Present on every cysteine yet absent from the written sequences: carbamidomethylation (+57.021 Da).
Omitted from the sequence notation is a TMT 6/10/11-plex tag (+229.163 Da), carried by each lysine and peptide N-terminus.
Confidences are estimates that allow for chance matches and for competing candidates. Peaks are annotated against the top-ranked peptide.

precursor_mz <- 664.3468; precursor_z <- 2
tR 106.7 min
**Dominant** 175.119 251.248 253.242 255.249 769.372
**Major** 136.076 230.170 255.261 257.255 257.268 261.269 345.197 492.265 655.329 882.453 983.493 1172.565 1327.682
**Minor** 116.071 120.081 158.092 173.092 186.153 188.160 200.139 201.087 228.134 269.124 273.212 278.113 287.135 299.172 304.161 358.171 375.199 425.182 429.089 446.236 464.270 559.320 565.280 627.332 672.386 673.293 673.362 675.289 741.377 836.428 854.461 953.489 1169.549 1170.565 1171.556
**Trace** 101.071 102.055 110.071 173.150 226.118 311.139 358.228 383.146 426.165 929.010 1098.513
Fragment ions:
ion	m/z
b(4)	769.372
y(1)	175.119
b(3)	655.329
y(8)	983.493
b(2)	492.265
whole tag	230.170
b(1)	345.197
parent	1327.682
immonium Y	136.076
b(5)	882.453
a(2)	464.270
a(4)	741.377
y(7)	836.428
y(6)	673.362
a(5)	854.461
b(6)	953.489
y(1)-NH3	158.092
immonium F	120.081
a(3)	627.332
internal-FYN	425.182
y(3)	375.199
y(4)	446.236
y(3)-NH3	358.171
y(2)-NH3	287.135
y(5)	559.320
y(2)	304.161
internal-NLA	299.172
immonium E	102.055
ID: DFYNLAAER (99%)
Chemical formula: C57[13C]4H91N14[15N]O18 | Theoretical neutral mass: 1326.6771 Da | Intensity explained: 47% | Bond coverage: 8 of 8 | Neutral mass: 1326.679 Da | Residues the ladder does not order: none

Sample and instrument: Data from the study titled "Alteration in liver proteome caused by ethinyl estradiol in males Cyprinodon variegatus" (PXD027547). The analysed material came from Cyprinodon variegatus. The sample: run type: fraction series; material: liver; sex: male; TMT mix: 5 ethinyl estradiol 100 ng/L pools and 5 solvent control (DMSO) pools; time: 7 days exposure. Enzyme used for proteolysis: trypsin. Run on LTQ Orbitrap Elite.